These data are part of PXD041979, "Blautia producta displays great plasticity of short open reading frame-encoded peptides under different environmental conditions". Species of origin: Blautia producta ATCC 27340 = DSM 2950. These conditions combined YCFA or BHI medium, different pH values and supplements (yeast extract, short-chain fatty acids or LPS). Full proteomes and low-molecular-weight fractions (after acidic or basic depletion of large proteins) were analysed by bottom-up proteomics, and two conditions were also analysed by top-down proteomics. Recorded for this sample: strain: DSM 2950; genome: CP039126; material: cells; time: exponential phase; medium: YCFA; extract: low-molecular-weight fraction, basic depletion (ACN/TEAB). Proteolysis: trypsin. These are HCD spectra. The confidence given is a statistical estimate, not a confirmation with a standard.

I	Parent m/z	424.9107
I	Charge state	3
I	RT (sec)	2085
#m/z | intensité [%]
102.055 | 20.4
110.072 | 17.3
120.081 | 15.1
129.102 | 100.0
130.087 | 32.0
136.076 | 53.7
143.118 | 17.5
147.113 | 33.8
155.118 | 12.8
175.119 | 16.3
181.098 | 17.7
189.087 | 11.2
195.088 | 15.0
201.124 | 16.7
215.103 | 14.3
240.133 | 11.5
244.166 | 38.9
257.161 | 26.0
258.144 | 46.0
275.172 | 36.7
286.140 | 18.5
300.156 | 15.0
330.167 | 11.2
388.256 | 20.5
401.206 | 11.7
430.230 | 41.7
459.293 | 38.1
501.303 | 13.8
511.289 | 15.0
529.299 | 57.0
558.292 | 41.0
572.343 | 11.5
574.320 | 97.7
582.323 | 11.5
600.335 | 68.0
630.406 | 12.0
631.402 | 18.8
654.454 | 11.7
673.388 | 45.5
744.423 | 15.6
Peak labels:
102.055  E immonium
129.102  y1-H2O
130.087  y1-NH3
147.113  y1
215.103  internal VD
257.161  y2-H2O
258.144  y2-NH3
275.172  y2
286.140  internal AVD
300.156  internal EVA
330.167  internal TEV
388.256  y3
401.206  internal ATEV
430.230  b4
459.293  y4
501.303  a5
511.289  b5-H2O
529.299  b5
572.343  a6
574.320  y5
582.323  b6-H2O
600.335  b6
673.388  y6
744.423  y7
Proposed sequence: KATEVAVDAIQK
Reliability: near certain, 99%
Modifications: none
Formula: C55H97N15O19
Bonds covered: 8 of 11
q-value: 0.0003